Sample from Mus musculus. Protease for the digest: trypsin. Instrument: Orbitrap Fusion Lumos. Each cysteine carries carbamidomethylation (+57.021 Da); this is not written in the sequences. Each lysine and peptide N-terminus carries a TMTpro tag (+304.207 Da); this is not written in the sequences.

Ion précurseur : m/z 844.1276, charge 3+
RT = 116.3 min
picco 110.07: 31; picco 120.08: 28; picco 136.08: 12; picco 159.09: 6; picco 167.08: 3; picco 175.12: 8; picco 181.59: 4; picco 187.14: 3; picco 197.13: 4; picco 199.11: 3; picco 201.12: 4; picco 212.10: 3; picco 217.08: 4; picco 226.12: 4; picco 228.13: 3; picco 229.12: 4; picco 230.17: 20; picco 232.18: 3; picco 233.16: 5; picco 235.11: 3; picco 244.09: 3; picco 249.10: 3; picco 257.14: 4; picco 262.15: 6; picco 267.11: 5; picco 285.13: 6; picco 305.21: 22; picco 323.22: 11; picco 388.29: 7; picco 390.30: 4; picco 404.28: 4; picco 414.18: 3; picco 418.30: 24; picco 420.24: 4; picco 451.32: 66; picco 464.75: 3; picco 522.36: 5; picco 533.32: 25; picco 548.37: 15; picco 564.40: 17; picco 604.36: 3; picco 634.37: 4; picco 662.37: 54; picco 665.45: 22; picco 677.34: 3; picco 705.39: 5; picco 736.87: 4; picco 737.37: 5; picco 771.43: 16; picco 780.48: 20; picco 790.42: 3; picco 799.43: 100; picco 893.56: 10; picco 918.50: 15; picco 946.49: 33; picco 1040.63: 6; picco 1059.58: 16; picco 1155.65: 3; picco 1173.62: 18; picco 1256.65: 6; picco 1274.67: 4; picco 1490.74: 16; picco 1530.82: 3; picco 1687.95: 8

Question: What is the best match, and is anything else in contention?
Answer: LN(deam)EHFLNTTDFLDTIK 99%

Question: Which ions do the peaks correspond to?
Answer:
451.32	y1
564.40	y2
665.45	y3
780.48	y4
893.56	y5
1040.63	y6
1155.65	y7
418.30	b1
533.32	b2
662.37	b3
799.43	b4
946.49	b5
1059.58	b6
1173.62	b7
1274.67	b8
1490.74	b10
464.75	b5-18^2+
1256.65	b8-18
736.87	b10-18^2+
737.37	b10-17^2+
390.30	a1
634.37	a3
771.43	a4
918.50	a5
201.12	LD-28 internal
217.08	TD internal
228.13	LN internal
229.12	LD internal
249.10	EH-18 internal
257.14	HF-28 internal
267.11	EH internal
285.13	HF internal
414.18	EHF internal
110.07	Imm-H
120.08	Imm-F
305.21	tag ion

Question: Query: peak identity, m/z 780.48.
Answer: m/z: 780.48 | Ion: y4 | Description: the last 4 residues (DTIK), charge 1+

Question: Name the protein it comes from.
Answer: Isocitrate dehydrogenase [NADP], mitochondrial (Idh2, P54071), residues 427 to 442.

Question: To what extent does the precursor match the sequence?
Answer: From the calculated m/z, 844.1277, an error of -0.1 ppm follows.